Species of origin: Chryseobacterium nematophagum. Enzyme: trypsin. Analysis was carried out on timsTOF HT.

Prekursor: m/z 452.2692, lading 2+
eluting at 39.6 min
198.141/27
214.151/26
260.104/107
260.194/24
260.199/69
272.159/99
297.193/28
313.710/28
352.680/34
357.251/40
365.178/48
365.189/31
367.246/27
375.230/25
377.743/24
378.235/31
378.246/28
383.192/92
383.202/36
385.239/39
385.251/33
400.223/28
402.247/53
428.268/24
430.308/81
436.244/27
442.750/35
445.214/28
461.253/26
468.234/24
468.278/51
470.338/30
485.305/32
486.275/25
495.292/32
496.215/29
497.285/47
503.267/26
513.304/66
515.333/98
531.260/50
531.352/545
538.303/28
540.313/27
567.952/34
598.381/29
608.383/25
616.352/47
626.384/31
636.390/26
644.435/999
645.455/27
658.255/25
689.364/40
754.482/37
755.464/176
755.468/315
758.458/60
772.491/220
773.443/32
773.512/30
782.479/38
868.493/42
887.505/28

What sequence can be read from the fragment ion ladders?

The neutral mass is 902.524 Da for the 2+ precursor at m/z 452.2692.

In the y series, reading runs from the C-terminus and begins at water plus a proton (19.018):
y2 260.199: +241.181 = a gap that fits K + L/I (order open)
y4 430.308: +170.109 = a gap that fits A + V, or G + L/I (order open)
y5 531.352: +101.044 = T
y6 644.435: +113.083 = L/I
y7 772.491: +128.056 = Q
Last y ion to whole peptide (MH+): 131.04 = M

b ladder, read from the N-terminal end, beginning with a proton (1.007):
b2 260.104: +259.097 = a gap that fits C(+57.02) + V, or M + Q (order open)
b ion 531.260: +271.156 = a gap, not read here
End of the b ladder to MH+ - H2O: 354.26 = a gap, not read here

Given the precursor mass, the b ion at 531.260 and the y ion at 430.308 break bonds that are 57.03 apart: G
Given the precursor mass, the b ion at 531.260 and the y ion at 260.199 break bonds that are 113.08 apart: L/I

What the steps support is MQLTGL[241.181 Da]; they leave the rest open. Each L may be isoleucine.

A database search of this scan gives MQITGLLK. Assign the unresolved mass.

241.181 = LK (calculated 241.179)
Total: 902.526 Da calculated, 902.524 Da from the precursor.

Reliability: near certain, 99%
Peak annotations: 260.10 [b2], 260.20 [y2], 272.16 [int ITG], 313.71 [y6-18^2], 377.74 [y7-18^2], 378.24 [y7-17^2], 430.31 [y4], 503.27 [a5], 531.26 [b5], 531.35 [y5], 644.44 [y6], 754.48 [y7-18], 755.47 [y7-17], 772.49 [y7]